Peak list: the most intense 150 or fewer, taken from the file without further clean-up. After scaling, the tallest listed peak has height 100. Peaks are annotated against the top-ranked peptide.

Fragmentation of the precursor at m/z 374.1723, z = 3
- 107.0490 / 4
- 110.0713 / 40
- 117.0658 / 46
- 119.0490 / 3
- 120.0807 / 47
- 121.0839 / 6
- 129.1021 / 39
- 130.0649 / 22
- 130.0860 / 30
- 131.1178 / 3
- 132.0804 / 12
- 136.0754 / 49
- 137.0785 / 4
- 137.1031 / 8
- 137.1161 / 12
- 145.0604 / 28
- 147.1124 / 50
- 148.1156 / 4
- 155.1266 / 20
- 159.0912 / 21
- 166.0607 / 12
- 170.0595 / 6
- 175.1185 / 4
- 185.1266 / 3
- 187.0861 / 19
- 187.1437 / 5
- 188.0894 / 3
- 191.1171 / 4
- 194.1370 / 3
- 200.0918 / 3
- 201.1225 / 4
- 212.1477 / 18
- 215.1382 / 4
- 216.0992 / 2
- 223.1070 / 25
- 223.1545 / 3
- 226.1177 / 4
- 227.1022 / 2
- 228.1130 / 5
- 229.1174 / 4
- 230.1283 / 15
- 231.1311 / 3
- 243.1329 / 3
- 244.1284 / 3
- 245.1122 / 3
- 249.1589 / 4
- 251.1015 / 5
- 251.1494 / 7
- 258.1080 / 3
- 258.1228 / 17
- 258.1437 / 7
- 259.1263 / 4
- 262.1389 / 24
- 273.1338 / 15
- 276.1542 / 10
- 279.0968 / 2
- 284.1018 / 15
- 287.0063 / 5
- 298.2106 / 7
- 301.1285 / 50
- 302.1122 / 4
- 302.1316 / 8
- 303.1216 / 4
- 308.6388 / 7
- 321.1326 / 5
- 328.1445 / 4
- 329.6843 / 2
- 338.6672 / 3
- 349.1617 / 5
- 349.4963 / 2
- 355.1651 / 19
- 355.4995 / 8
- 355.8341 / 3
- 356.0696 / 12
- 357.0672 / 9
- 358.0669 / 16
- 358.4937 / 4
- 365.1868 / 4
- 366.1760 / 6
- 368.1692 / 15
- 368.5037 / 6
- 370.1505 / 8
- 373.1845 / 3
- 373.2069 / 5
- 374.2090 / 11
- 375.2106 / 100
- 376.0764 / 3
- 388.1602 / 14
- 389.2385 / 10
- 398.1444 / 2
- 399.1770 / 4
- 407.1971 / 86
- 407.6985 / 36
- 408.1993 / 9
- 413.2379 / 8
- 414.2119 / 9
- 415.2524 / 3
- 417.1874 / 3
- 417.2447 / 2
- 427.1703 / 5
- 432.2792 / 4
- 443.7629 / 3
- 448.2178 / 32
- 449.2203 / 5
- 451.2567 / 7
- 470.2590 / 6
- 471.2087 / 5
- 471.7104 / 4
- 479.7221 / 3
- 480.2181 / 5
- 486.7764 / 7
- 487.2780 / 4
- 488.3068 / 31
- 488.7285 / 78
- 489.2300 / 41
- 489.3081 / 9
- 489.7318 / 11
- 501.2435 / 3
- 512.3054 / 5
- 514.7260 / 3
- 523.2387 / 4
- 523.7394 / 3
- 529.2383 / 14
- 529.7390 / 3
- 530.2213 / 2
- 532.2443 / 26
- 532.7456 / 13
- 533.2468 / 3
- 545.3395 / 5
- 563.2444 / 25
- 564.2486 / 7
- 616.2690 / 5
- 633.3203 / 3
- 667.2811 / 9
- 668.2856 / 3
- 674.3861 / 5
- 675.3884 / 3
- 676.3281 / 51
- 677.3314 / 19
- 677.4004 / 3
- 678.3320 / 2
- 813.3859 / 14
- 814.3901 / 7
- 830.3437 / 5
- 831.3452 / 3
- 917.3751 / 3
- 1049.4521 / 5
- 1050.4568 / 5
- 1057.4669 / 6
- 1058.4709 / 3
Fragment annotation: 110.07 = H immonium, 117.07 = a2, 129.10 = y1-18, 130.09 = y1-17, 136.08 = Y immonium, 137.08 = Y immonium M+1, 145.06 = b2, 147.11 = y1, 148.12 = y1 M+1, 159.09 = W immonium, 201.12 = int. LD-28, 216.10 = y3-17^2, 223.11 = int. SY-28, 223.15 = int. HL-28, 229.12 = int. LD, 244.13 = y2-18, 245.11 = y2-17, 251.10 = int. SY, 251.15 = int. HL, 262.14 = y2, 273.13 = int. YH-28, 301.13 = int. YH, 302.11 = int. DW, 302.13 = int. YH M+1, 328.14 = b6-18^2, 338.67 = y5^2, 355.17 = y8^3, 355.50 = y8^3 M+1, 355.83 = y8^3 M+2, 366.18 = int. HLD, 368.17 = prec-18^3, 368.50 = prec-18^3 M+1, 370.15 = int. SYH-18, 388.16 = int. SYH, 407.20 = y6^2, 407.70 = y6^2 M+1, 408.20 = y6^2 M+2, 414.21 = int. YHL, 427.17 = b4-18, 448.22 = y3, 449.22 = y3 M+1, 479.72 = y7-18^2, 480.22 = y7-17^2, 488.73 = y7^2, 489.23 = y7^2 M+1, 489.73 = y7^2 M+2, 501.24 = int. SYHL, 523.24 = y8-18^2, 523.74 = y8-18^2 M+1, 529.24 = int. YHLD, 530.22 = int. LDWD, 532.24 = y8^2, 532.75 = y8^2 M+1, 533.25 = y8^2 M+2, 563.24 = y4, 564.25 = y4 M+1, 676.33 = y5, 677.33 = y5 M+1, 678.33 = y5 M+2, 813.39 = y6, 814.39 = y6 M+1
Call: GSYHLDWDK (confidence 99%)
Chemical formula: C51H69N13O16 | Theoretical neutral mass: 1119.4985 Da | Error: -3.1 ppm | Matched intensity: 60% | From protein: Transforming acidic coiled-coil-containing protein 3 (TACC3, Q9Y6A5) | Organism: Homo sapiens | Order not shown by the fragments: none

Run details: Sample origin: Homo sapiens. Conditions of this sample: material: cells; strain: 143B.TK- and its rho0 derivative (mixed); method: SILAC labelling, Q Exactive; silac mix: rho0 cells versus parental 143B.TK- cells; fraction: pH 6. For digestion, trypsin was used. The peptide ions were fragmented by HCD.